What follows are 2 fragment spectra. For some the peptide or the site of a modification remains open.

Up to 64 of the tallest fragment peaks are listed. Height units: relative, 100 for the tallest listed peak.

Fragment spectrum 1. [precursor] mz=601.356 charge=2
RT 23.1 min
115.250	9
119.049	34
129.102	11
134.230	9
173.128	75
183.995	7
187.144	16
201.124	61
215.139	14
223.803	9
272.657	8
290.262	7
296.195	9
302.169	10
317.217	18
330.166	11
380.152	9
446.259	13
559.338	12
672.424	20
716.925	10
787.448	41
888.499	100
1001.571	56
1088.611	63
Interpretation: ISITDLLQ(+0.98)GLK (very high)
Assigned peaks: 129.102 is y1-H2O, 173.128 is a2, 187.144 is int(IT-CO), 201.124 is b2, 215.139 is int(IT), 296.195 is b3-H2O, 302.169 is int(SIT), 317.217 is y3, 330.166 is int(ITD), 446.259 is y4, 559.338 is y5, 672.424 is y6, 787.448 is y7, 888.499 is y8, 1001.571 is y9, 1088.611 is y10

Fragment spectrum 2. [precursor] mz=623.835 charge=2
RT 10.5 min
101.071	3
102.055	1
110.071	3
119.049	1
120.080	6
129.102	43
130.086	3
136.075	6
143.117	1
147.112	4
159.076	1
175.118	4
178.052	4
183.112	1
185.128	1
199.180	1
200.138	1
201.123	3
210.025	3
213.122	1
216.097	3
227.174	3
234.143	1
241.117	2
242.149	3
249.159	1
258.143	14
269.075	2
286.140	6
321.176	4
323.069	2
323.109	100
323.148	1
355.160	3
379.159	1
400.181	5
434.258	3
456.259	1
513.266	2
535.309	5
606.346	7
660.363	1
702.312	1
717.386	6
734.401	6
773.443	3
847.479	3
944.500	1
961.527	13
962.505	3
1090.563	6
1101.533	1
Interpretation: (+57.02)-VENLQATLSSK (moderate) or VE(+57.02)NLQATLSSK (very low)
Assigned peaks (first sequence): 101.071 is imm. Q, 102.055 is imm. E, 129.102 is a1, 130.086 is y1-NH3, 147.112 is y1, 183.112 is int(LS-H2O), 201.123 is int(LS), 234.143 is y2, 242.149 is int(LQ), 258.143 is a2, 286.140 is b2, 321.176 is y3, 400.181 is b3, 434.258 is y4, 513.266 is b4, 535.309 is y5, 606.346 is y6, 717.386 is y7-NH3, 734.401 is y7, 847.479 is y8, 944.500 is y9-NH3, 961.527 is y9, 1090.563 is y10

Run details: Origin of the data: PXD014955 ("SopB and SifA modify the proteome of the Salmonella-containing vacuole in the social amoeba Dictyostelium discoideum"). Species listed for the study: Dictyostelium discoideum and Salmonella enterica subsp. enterica serovar Typhimurium str. 14028S. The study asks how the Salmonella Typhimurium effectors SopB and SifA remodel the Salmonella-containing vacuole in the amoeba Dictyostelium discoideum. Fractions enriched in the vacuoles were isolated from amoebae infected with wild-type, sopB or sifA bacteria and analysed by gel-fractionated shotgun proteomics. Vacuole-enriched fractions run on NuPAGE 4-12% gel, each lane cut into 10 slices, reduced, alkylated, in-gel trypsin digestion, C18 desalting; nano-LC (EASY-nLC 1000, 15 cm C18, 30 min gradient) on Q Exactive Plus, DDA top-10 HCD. Sample details: fraction: gel slice 2. Digestion was done with trypsin. These are HCD spectra.